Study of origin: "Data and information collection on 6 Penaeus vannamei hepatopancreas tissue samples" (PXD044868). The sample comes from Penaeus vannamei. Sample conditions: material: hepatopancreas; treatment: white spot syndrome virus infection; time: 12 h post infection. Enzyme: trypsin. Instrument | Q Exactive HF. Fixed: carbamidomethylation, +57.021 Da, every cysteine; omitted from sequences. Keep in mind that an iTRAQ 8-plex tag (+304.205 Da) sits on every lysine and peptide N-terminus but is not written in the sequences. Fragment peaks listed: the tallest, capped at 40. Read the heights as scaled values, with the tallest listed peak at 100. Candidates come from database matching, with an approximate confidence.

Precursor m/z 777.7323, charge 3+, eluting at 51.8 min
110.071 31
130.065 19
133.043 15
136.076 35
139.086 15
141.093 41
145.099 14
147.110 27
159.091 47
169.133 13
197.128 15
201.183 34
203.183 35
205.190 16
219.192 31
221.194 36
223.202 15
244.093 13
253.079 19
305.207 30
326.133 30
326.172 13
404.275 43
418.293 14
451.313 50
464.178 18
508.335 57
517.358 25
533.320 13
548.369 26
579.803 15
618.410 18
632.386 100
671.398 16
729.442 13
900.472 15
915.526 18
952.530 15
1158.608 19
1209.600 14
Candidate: VLDPWNELCDNYGK (99%)
Modified residues: only the fixed ones
Chemical formula: C90[13C]14H159N25[15N]2O31S
Precursor error: -3.2 ppm
Stretches of unproven order: N6-E7, L8-C9, D10-N11
Peaks accounted for: 133.043 (imm C(cam)) | 136.076 (imm Y) | 159.091 (imm W) | 244.093 (int. NE) | 404.275 (b1+) | 451.313 (y1+) | 508.335 (y2+) | 517.358 (b2+) | 632.386 (b3+) | 671.398 (y3+) | 729.442 (b4+) | 900.472 (y5+) | 915.526 (b5+) | 1158.608 (b7+)